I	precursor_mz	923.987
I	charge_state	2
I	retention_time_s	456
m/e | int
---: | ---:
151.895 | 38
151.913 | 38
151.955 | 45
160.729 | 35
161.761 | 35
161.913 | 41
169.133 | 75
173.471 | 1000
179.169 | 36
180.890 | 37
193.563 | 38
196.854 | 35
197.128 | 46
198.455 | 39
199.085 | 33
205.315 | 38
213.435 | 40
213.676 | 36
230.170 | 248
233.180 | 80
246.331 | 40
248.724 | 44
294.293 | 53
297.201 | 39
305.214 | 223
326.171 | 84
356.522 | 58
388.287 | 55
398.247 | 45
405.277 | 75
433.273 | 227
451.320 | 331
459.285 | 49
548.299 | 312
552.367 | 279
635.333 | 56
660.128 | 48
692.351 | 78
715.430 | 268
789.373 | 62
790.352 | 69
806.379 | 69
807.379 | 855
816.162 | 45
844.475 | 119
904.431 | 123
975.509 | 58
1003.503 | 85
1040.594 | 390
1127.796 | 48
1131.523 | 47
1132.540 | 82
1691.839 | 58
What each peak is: 451.320: y_1 | 552.367: y_2 | 715.430: y_3 | 844.475: y_4 | 1040.594: y_6 | 433.273: b_1 | 548.299: b_2 | 635.333: b_3 | 692.351: b_4 | 807.379: b_5 | 904.431: b_6 | 1003.503: b_7 | 1132.540: b_8 | 789.373: b_5-H2O | 790.352: b_5-NH3 | 405.277: a_1 | 975.509: a_7 | 169.133: internal PV-CO | 197.128: internal PV | 326.171: internal PVE | 305.214: tag ion
Hits:
1. (+304.21)-QDSGDPVEYTK(+304.21): secure
Modified residues: an iTRAQ 8-plex tag on the N-terminus and an iTRAQ 8-plex tag on K11
Elemental formula: C66[13C]14H127N19[15N]2O28
Calculated monoisotopic mass: 1845.9570 Da
Share of listed intensity explained: 60%
Bonds covered: 10 of 10
Protein match: Nicotinate phosphoribosyltransferase (NPT1, P39683)
Precursor neutral mass: 1845.959 Da

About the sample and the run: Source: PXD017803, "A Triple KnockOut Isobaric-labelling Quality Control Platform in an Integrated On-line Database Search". Species sampled: Saccharomyces cerevisiae. The study presents a quality control platform for isobaric-tag (TMTpro) quantification built on a Triple Knock-Out yeast digest standard, in which knockout channels reveal ratio compression from ion interference. Labelled standard digests are acquired with different acquisition methods to compare interference and instrument performance. Yeast digests labelled with TMTpro following the SL-TMT protocol; analysed on Orbitrap Fusion/Fusion Lumos by real-time search SPS-MS3 or high-resolution MS2. The protease here was trypsin. Ion dissociation was performed by HCD.